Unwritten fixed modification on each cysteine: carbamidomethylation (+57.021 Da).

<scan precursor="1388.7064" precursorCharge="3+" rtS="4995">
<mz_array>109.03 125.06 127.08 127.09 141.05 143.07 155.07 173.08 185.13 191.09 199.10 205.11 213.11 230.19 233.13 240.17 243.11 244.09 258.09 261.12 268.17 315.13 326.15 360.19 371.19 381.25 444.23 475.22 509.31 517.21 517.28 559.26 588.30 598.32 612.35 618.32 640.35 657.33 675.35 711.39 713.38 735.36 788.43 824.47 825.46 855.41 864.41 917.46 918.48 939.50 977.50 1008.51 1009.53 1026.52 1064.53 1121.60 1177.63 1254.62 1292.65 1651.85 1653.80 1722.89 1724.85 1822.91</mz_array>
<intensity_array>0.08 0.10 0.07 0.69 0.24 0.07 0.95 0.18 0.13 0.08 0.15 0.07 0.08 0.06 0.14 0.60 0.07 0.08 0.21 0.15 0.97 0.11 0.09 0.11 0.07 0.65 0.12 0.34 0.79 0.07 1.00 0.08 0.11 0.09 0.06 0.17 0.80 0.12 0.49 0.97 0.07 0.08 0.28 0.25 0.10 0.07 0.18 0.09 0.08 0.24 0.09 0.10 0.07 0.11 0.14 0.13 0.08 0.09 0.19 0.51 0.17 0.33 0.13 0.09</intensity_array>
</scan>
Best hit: PLIQMALDSLDFNQTVELADKVAPYVDIFEIGTPCIK (75%); alternatively LPIQMALDSLDFNQTVELADKVAPYVDIFEIGTPCIK (15%)
Interpreted peaks (best match):
mz,ion
517.28,y4
618.32,y5
675.35,y6
788.43,y7
917.46,y8
1064.53,y9
1177.63,y10
1292.65,y11
1651.85,y14
1722.89,y15
657.33,y6-H2O
268.17,internal VAP
360.19,internal PYV
444.23,internal IQMA
475.22,internal PYVD
588.30,internal PYVDI

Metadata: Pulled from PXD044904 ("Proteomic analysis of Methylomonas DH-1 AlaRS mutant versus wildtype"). Sample from Methylomonas sp. Sample conditions: strain: DH-1; material: cells; medium: nitrate mineral salts medium with 20% methane. The enzyme used for digestion was trypsin. Acquisition: HCD on Q Exactive Plus.